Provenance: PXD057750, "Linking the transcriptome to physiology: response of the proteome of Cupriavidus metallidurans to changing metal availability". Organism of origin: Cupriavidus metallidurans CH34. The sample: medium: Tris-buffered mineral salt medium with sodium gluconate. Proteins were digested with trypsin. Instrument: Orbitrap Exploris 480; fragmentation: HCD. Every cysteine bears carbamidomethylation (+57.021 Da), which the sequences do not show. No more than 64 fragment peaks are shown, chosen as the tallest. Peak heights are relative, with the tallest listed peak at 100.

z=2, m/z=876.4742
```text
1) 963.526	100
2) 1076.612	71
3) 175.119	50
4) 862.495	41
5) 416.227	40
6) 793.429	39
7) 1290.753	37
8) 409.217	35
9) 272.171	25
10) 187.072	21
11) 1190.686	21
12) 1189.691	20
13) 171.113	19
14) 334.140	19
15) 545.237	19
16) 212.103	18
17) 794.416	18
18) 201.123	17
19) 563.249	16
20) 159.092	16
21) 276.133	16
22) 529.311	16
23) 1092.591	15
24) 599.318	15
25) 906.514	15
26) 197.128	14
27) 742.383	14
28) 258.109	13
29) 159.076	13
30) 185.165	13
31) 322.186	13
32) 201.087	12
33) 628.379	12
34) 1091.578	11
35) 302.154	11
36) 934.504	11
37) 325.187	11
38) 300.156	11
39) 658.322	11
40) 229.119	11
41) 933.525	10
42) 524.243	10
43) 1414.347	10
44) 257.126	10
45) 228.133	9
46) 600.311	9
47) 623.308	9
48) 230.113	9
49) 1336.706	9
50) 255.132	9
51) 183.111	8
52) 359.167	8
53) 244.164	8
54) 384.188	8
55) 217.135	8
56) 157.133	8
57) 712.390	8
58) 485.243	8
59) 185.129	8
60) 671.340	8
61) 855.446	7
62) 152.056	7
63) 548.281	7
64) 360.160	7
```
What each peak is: 963.526 (y9) | 1076.612 (y10) | 175.119 (y1) | 793.429 (y7) | 1290.753 (y12) | 409.217 (y3) | 187.072 (b2) | 1190.686 (y11 isotope) | 1189.691 (y11) | 334.140 (b3) | 545.237 (b5-H2O) | 212.103 (internal-QT-H2O) | 563.249 (b5) | 276.133 (internal-FQ) | 906.514 (y8) | 159.076 (a2) | 322.186 (y2) | 658.322 (b6-H2O) | 524.243 (y4) | 228.133 (internal-GLG) | 623.308 (y5) | 230.113 (internal-QT)
Leading candidate: DAFQTLIGLGLVDSFR
Est. probability: 99%
Modifications: none | Formula: C80H126N20O24 | Theoretical neutral mass: 1750.9254 Da | Mass error: +4.8 ppm | Bond coverage: 13 of 15 | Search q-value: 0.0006 | Protein: Exodeoxyribonuclease III (Xth) (xthA2, Q1LP51) | Protein's organism: Cupriavidus metallidurans | Observed mass: 1750.934 Da | Order taken from the database: D1-A2, G10-L11
Probable second peptide in the scan: AVMLAANAIVAGEAEIVVAGGMENMSAAPHVLPGSR/4 at m/z 876.70, with 171.113 (b2) | 302.154 (b3) | 416.227 (y4) | 529.311 (y5) | 628.379 (y6) | 862.495 (y8) | 933.525 (y9)